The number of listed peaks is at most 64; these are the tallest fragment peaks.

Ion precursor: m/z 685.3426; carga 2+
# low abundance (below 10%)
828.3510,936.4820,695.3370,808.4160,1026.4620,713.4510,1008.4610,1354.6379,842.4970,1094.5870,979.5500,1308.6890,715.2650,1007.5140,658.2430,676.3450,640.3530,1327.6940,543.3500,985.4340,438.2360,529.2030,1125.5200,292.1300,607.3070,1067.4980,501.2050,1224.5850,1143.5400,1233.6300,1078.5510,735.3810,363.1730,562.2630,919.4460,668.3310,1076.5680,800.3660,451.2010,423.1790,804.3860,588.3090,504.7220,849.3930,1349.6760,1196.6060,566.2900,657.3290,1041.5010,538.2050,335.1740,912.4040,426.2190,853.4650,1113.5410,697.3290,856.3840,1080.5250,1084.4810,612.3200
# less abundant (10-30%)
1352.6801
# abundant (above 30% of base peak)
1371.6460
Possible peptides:
1. AGYAAQLEQYQK, probability 0.99
Formula: C61H92N16O20
Theoretical neutral mass: 1368.6674 Da
Error: +2.4 ppm
Share of listed intensity explained: 16%
Backbone bonds with an ion: 7 of 11
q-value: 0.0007
From protein: Alpha-soluble NSF attachment protein (Napa, Q9DB05)
Protein positions: 169-180
Precursor neutral mass: 1368.671 Da
Termini: one end was not made by the enzyme
What each peak is:
292.1300 → b_3
335.1740 → a_4
363.1730 → b_4
438.2360 → y_3
562.2630 → b_6
566.2900 → y_4
657.3290 → b_7-18
676.3450 → prec-18^2+
695.3370 → y_5
804.3860 → b_8
808.4160 → y_6
919.4460 → y_7-17
936.4820 → y_7
1007.5140 → y_8
1078.5510 → y_9
1224.5850 → y_10-17

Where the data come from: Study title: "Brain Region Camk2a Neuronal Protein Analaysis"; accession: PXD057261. The sample originates from Mus musculus. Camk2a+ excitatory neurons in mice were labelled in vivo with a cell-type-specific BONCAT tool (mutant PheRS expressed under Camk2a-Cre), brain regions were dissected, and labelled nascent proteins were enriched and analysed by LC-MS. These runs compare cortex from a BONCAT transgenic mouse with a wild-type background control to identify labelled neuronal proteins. Brain tissue sonicated in urea/SDS lysis buffer, lipid and nucleic acid removal, pre-clearing, enrichment of azide-labelled proteins on DBCO agarose beads, digestion, desalting; nanoElute C18 25 cm, 32 min gradient, timsTOF Pro DDA-PASEF. Experimental condition: extract: BONCAT-labelled protein enrichment (DBCO beads). Digestion: trypsin. The mass spectrometer used for acquisition was timsTOF Pro.